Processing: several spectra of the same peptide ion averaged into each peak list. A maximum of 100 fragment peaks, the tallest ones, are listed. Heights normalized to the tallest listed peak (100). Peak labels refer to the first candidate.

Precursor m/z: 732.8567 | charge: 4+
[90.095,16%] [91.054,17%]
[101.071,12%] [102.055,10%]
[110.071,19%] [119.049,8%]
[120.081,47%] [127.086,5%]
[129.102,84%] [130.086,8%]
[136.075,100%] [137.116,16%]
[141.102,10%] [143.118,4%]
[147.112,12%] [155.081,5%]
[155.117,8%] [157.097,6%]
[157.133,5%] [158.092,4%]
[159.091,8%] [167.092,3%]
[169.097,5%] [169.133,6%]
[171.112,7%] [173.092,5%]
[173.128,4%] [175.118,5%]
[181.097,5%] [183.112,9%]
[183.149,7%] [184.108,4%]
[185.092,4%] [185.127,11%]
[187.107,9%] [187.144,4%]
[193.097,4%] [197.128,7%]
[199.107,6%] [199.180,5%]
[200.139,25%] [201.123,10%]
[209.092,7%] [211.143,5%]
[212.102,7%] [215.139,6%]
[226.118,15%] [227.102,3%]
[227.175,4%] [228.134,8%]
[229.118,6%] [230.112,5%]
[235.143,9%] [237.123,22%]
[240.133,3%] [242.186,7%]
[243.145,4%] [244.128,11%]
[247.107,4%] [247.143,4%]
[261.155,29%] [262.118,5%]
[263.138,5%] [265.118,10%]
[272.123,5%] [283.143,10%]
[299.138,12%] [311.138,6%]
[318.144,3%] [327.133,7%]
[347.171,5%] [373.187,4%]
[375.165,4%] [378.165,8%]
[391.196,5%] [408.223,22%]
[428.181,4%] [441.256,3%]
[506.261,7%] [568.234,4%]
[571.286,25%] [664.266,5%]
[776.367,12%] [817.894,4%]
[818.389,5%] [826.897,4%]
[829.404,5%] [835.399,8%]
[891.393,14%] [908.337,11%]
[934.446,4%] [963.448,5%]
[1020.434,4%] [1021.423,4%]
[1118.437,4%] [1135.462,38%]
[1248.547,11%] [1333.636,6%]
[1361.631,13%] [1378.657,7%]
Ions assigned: 147.112: y1; 261.155: y2; 408.223: y3; 571.286: y4; 835.399: y6; 963.448: y8; 228.134: b2; 441.256: b4; 776.367: b7; 891.393: b8; 1020.434: b9; 1135.462: b10; 568.234: b10++; 1248.547: b11; 1361.631: b12; 826.897: b14++; 129.102: y1-H2O; 130.086: y1-NH3; 243.145: y2-H2O; 244.128: y2-NH3; 391.196: y3-NH3; 1118.437: b10-NH3; 817.894: b14-H2O++; 200.139: a2; 1333.636: a12; 143.118: int. LG-CO; 155.081: int. AT-H2O; 157.097: int. VG; 171.112: int. LG; 173.092: int. AT; 199.180: int. IL-CO; 201.123: int. DI-CO; 212.102: int. GAT-H2O; 227.175: int. IL; 229.118: int. DI; 230.112: int. GAT; 235.143: int. YV-CO; 237.123: int. TY-CO; 242.186: int. LK; 247.107: int. TY-H2O; 262.118: int. FN; 263.138: int. YV; 265.118: int. TY; 272.123: int. DVG; 283.143: int. YF-CO; 299.138: int. YY-CO; 311.138: int. YF; 327.133: int. YY; 378.165: int. YVD; 428.181: int. TYY; 506.261: int. KYVD; 102.055: imm E; 120.081: imm F; 136.075: imm Y; 818.389: b14-H2O++ 13C; 1021.423: b9 13C
Ranked matches:
1. NLGRGYDDEDILKYVDVGATYYFNK: 80%
2. VAGRNYDDEDILKYVDVGATYYFNK: 10%

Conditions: Sample organism: Escherichia coli. Precursor fragmentation: HCD.